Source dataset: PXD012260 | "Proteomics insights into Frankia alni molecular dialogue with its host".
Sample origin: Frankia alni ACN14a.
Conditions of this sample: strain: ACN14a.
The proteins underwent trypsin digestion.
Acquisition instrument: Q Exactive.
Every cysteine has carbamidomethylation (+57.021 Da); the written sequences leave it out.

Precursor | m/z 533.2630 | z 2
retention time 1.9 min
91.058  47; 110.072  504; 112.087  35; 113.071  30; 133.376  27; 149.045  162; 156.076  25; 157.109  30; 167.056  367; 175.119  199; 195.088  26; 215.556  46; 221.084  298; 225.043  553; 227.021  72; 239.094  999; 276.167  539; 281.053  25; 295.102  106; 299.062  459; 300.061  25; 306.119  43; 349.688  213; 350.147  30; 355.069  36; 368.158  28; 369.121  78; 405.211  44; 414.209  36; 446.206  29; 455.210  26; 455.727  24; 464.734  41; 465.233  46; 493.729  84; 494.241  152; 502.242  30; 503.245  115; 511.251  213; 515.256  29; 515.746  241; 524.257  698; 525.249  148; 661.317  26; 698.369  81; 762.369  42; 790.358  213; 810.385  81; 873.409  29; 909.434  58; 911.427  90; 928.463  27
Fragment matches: 175.12 is y1; 276.17 is y2; 405.21 is y3; 698.37 is y5; 349.69 is y5^2+; 414.21 is y6^2+; 928.46 is y7; 464.73 is y7^2+; 368.16 is b3; 661.32 is b5; 790.36 is b6; 446.21 is b7^2+; 157.11 is y1-H2O; 810.39 is y6-NH3; 911.43 is y7-NH3; 455.73 is y7-H2O^2+; 350.15 is b3-H2O; 762.37 is a6; 524.26 is prec-H2O^2+; 110.07 is immonium H; 112.09 is immonium R-NH3; 465.23 is y7^2+ isotope
Interpretation: HTEHRETR
How sure: 99%
Other contenders: none
PTMs: none; Chemical formula: C42H68N18O15; Calculated monoisotopic mass: 1064.5112 Da; Intensity explained: 40%; Bond coverage: 6 of 7; From protein: Large ribosomal subunit protein bL33 (rpmG, Q0RRU1); Location: 47-54; Neutral mass: 1064.511 Da; Stretches of unproven order: H4-R5